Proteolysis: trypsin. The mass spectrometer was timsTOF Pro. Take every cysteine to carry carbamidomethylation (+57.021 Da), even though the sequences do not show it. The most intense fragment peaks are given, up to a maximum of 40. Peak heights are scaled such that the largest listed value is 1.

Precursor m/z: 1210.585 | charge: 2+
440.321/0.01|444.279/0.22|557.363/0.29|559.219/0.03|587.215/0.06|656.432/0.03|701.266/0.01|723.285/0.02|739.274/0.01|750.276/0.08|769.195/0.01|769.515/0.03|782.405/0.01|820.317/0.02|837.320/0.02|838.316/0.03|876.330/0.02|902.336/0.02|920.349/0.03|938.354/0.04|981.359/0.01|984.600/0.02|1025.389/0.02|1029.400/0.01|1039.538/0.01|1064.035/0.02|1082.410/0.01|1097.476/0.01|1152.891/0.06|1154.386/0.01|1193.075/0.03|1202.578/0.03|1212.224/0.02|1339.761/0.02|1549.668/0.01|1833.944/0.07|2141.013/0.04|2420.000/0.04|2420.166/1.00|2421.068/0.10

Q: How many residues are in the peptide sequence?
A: Number of residues: 21.

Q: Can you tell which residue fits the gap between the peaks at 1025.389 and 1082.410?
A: Delta = 57.021; match: glycine (G) (residue mass 57.021).

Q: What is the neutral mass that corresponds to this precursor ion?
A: Subtract 1.00728 from the m/z and multiply the result by 2: 2419.155 Da.

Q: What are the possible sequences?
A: MYEYYSTSGPQENTLVLPLSK [near certain]

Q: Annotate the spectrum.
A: 2420.166 (precursor), 557.363 (y5), 444.279 (y4), 750.276 (b5), 1833.944 (y17), 587.215 (b4), 938.354 (b7), 920.349 (b7-H2O), 769.515 (y7), 656.432 (y6), 559.219 (a4), 1025.389 (b8), 984.600 (y9), 1082.410 (b9)

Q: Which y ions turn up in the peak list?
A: y4, y5, y6, y7, y9 and y17.

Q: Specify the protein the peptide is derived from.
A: asparaginase (lpp60, A0A1S3SNY5, Salmo salar), residues 86 to 106 (shared; other genes: 1).

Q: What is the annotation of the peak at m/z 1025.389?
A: That's b8 at m/z 1025.389, in other words the first 8 residues (MYEYYSTS), charge 1+.